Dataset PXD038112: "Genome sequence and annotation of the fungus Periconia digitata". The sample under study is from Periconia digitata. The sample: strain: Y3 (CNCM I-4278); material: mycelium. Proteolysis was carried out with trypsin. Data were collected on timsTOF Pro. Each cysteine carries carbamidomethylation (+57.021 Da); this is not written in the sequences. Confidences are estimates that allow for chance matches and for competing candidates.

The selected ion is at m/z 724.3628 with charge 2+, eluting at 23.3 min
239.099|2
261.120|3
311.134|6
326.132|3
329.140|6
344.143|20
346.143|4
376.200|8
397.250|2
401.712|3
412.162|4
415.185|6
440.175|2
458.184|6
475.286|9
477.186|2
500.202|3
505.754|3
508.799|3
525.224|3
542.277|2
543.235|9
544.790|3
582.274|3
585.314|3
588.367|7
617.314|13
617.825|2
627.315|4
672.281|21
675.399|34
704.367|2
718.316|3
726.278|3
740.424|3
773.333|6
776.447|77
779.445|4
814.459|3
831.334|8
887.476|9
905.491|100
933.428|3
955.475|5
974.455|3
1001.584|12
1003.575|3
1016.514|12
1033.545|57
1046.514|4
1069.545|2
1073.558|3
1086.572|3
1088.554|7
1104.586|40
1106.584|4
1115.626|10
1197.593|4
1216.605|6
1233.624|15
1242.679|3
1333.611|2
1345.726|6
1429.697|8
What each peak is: {"y5": 475.286, "y6": 588.367, "y7": 675.399, "y8": 776.447, "y9": 905.491, "y10": 1033.545, "y11": 1104.586, "y12": 1233.624, "y12++": 617.314, "b3": 344.143, "b4": 415.185, "b5": 543.235, "b6": 672.281, "b7": 773.333, "y9-H2O": 887.476, "y10-NH3": 1016.514, "y11-H2O": 1086.572, "y12-NH3": 1216.605, "b3-H2O": 326.132, "b5-H2O": 525.224, "internal EAQE": 458.184}
Proposed sequence: DVEAQETSLVTGAK [very strong]
PTMs: none
Molecular formula: C60H102N16O25
Monoisotopic mass: 1446.7202 Da
Intensity explained: 72%
Cleavages seen: 8 of 13
Taxon: Periconia digitata
Observed mass: 1446.711 Da
Termini: one end was not made by the enzyme